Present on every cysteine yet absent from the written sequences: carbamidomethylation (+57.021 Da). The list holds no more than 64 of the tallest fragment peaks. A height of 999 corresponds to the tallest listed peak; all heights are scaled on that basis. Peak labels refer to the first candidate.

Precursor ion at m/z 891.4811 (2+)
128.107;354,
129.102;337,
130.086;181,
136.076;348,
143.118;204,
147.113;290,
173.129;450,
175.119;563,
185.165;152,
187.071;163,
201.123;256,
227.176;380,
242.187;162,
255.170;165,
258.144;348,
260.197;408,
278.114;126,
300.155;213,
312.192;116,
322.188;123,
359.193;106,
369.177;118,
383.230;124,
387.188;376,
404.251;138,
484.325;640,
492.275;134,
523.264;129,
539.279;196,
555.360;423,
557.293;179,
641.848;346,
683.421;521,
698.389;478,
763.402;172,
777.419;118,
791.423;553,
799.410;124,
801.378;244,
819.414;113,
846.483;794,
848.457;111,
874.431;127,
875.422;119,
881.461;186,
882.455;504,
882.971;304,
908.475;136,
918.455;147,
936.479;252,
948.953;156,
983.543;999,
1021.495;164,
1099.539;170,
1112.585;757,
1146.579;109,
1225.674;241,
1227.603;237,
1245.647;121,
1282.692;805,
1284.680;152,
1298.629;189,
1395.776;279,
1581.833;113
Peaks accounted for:
m/z 175.119: y1 +R
m/z 484.325: y4 +PLV
m/z 555.360: y5 +A
m/z 683.421: y6 +Q
m/z 846.483: y7 +Y
m/z 983.543: y8 +H
m/z 492.275: y8++
m/z 1112.585: y9 +E
m/z 1225.674: y10 +L
m/z 1282.692: y11 +G
m/z 641.848: y11++
m/z 1395.776: y12 +L
m/z 698.389: y12++
m/z 1581.833: y14 +GE
m/z 791.423: y14++
m/z 201.123: b2 +SL
m/z 258.144: b3 +G
m/z 387.188: b4 +E
m/z 557.293: b6 +LG
m/z 936.479: b9 +LEH
m/z 1099.539: b10 +Y
m/z 1227.603: b11 +Q
m/z 1298.629: b12 +A
m/z 369.177: b4-H2O
m/z 539.279: b6-H2O
m/z 173.129: a2
m/z 359.193: a4
m/z 882.971: parent-NH3++
m/z 187.071: internal-GE
m/z 300.155: internal-LGE
m/z 136.076: imm(Y)
Possible sequences: {"SLGELGLEHYQAPLVR": "99%"}
Mass error: +0.3 ppm | Intensity explained: 65% | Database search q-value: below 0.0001 | Protein: Opioid growth factor receptor (Ogfr, Q99PG2) | Position in protein: 209-224 | Taxon: Mus musculus

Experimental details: Sample origin: Mus musculus. Conditions of this sample: strain: C57BL/6; material: jejunum enterocytes. Proteolysis was carried out with trypsin. Fragmentation by HCD.